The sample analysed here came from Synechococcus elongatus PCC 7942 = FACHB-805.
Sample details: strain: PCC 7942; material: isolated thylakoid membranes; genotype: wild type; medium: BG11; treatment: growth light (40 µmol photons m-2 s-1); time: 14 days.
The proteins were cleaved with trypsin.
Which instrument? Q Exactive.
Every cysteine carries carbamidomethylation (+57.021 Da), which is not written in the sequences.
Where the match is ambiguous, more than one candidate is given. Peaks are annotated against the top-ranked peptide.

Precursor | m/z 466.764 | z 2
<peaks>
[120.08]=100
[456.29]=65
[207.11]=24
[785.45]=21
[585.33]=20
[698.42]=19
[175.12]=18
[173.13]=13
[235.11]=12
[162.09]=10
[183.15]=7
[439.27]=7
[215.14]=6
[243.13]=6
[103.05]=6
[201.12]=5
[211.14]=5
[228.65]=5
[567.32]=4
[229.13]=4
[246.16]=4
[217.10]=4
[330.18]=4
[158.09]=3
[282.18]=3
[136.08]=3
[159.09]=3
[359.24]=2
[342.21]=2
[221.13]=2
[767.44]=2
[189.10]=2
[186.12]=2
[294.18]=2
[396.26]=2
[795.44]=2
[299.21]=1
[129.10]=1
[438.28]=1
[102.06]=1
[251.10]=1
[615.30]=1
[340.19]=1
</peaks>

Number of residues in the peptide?
Number of residues: 8.

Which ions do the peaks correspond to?
y1 +R (175.12) | y2 +A (246.16) | y3 +L (359.24) | y4 +P (456.29) | y4++ (228.65) | y5 +E (585.33) | y6 +I (698.42) | y7 +S (785.45) | b2 +FS (235.11) | y1-NH3 (158.09) | y2-NH3 (229.13) | y3-NH3 (342.21) | y4-H2O (438.28) | y4-NH3 (439.27) | y5-H2O (567.32) | y7-H2O (767.44) | b2-H2O (217.10) | b3-H2O (330.18) | a2 (207.11) | int SI-CO (173.13) | int PL-CO (183.15) | int SI (201.12) | int PL (211.14) | int IE-CO (215.14) | int IE (243.13) | int PLA (282.18) | int IEP (340.19) | Imm-E (102.06) | Imm-F (120.08)

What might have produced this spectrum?
1. FSIEPLAR [confident, 99%]